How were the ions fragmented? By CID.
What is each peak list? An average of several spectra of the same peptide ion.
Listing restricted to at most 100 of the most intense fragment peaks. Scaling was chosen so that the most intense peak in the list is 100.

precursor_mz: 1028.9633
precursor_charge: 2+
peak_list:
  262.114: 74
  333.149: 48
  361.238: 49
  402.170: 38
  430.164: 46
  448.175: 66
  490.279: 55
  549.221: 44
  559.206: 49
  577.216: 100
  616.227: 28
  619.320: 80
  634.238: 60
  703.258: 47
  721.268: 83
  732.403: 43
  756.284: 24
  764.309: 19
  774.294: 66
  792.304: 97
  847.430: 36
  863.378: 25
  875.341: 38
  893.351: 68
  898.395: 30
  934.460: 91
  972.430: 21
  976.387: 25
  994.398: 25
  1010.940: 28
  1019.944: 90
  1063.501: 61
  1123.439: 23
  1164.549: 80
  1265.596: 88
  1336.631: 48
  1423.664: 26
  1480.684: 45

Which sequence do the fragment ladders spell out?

Charge 2+ and m/z 1028.9633 put the neutral mass of the precursor at 2055.912 Da.

y ions in order from the C-terminus, measured from water plus a proton (19.018):
y ion 361.238: +342.220 = unidentified residues
y ion 490.279: +129.041 = E
y ion 619.320: +129.041 = E
y ion 732.403: +113.083 = L/I
y ion 847.430: +115.027 = D
y ion 934.460: +87.030 = S
y ion 1063.501: +129.041 = E
y ion 1164.549: +101.048 = T
y ion 1265.596: +101.047 = T
y ion 1336.631: +71.035 = A
y ion 1423.664: +87.033 = S
y ion 1480.684: +57.020 = G
What remains between the final y ion and the whole peptide (MH+)? 576.24 = unidentified residues

Start at 1.007 (a proton) and follow the b series from the N-terminus:
b ion 262.114: +261.107 = a gap that fits F + N (order open)
b ion 333.149: +71.035 = A
b ion 448.175: +115.026 = D
b ion 577.216: +129.041 = E
b ion 634.238: +57.022 = G
b ion 721.268: +87.030 = S
b ion 792.304: +71.036 = A
b ion 893.351: +101.047 = T
b ion 994.398: +101.047 = T
b ion 1123.439: +129.041 = E

These singly charged ions give only part of the sequence: {261.107}ADEGSATTESDLEE{342.220}. I and L are not distinguished.

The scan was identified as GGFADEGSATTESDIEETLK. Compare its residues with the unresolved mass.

GGF weighs 261.111, for the gap of 261.107.
TLK weighs 342.227, for the gap of 342.220.
The peptide's calculated mass is 2055.912 Da.

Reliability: 99%
Fragment assignments:
577.216 b6
792.304 b9
934.460 y8
1019.944 p-H2O++
1265.596 y11
721.268 b8
1164.549 y10
619.320 y5
262.114 b3
893.351 b10
448.175 b5
774.294 b9-H2O
1063.501 y9
634.238 b7
490.279 y4
361.238 y3
559.206 b6-H2O
333.149 b4
1336.631 y12
703.258 b8-H2O
430.164 b5-H2O
1480.684 y14
549.221 a6
732.403 y6
875.341 b10-H2O
847.430 y7
898.395 y17++
616.227 b7-H2O
1423.664 y13
976.387 b11-H2O
994.398 b11
1123.439 b12
764.309 a9